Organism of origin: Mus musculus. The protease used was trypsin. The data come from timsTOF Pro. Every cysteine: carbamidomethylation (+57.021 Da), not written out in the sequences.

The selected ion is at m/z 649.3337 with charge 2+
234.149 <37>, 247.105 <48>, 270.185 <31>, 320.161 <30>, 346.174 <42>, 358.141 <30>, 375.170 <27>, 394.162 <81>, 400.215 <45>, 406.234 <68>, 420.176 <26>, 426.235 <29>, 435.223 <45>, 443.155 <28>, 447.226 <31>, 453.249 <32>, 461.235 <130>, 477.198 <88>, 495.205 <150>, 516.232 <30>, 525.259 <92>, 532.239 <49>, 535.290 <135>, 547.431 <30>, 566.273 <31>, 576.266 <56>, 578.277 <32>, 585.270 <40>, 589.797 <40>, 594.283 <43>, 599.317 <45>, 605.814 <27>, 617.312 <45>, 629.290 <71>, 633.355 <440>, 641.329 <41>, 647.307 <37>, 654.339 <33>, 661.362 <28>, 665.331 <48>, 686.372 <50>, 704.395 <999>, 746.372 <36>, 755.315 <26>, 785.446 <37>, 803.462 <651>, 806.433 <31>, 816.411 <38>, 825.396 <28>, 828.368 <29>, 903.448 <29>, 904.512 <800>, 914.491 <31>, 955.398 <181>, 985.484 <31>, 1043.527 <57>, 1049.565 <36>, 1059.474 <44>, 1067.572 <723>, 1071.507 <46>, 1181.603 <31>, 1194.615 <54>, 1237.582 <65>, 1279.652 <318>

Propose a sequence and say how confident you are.
1) TEYTVAVQTASK (confidence 99%)

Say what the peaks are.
[(234.15, "y2"), (394.16, "b3"), (406.23, "y4"), (435.22, "int YTVA"), (477.20, "b4-H2O"), (495.21, "b4"), (576.27, "b5-H2O"), (589.80, "y11-H2O++"), (594.28, "b5"), (633.36, "y6"), (647.31, "b6-H2O"), (686.37, "y7-H2O"), (704.40, "y7"), (746.37, "b7-H2O"), (785.45, "y8-H2O"), (803.46, "y8"), (904.51, "y9"), (1049.57, "y10-H2O"), (1067.57, "y10")]

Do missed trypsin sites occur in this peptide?
None.

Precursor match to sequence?
The computed m/z is 649.3353; the error is therefore -2.5 ppm.

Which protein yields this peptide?
Phytanoyl-CoA hydroxylase-interacting protein-like (Phyhipl, Q8BGT8), residues 127 to 138.

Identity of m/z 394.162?
m/z 394.162 represents b3, namely the first 3 residues (TEY), charge 1+.